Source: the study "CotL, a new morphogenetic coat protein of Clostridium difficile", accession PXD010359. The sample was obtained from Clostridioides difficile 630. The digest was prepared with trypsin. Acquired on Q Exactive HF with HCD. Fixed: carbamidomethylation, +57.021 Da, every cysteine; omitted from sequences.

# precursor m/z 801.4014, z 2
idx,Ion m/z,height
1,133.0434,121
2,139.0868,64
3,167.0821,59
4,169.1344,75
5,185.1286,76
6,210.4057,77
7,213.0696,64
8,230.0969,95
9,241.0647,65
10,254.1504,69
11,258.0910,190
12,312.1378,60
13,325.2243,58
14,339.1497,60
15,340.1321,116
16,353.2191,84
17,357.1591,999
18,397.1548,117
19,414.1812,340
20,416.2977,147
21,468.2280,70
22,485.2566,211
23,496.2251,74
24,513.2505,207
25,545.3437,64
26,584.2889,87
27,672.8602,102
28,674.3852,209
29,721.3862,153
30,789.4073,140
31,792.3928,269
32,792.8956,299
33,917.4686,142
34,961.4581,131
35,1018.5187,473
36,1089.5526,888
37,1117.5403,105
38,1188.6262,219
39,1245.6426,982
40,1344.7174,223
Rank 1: CPVGVATQDEELRK (confident, 99%)
Modified residues: only the fixed ones
Formula: C66H112N20O24S
Precursor error: +0.2 ppm
Bond coverage: 11 of 13
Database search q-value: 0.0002
Source protein: Oxidative stress glutamate synthase (CD630_08280, Q18A21)
Protein positions: 409-422
Organism: Clostridioides difficile
What each peak is:
133.0434 a1
230.0969 a2
254.1504 int. PVG
258.0910 b2
339.1497 b3-H2O
353.2191 int. PVGV
357.1591 b3
414.1812 b4
416.2977 y3
485.2566 a5
513.2505 b5
545.3437 y4
584.2889 b6
672.8602 y12++
674.3852 y5
721.3862 y13++
789.4073 y6
792.3928 prec-H2O++
792.8956 prec-NH3++
917.4686 y7
1018.5187 y8
1089.5526 y9
1188.6262 y10
1245.6426 y11
1344.7174 y12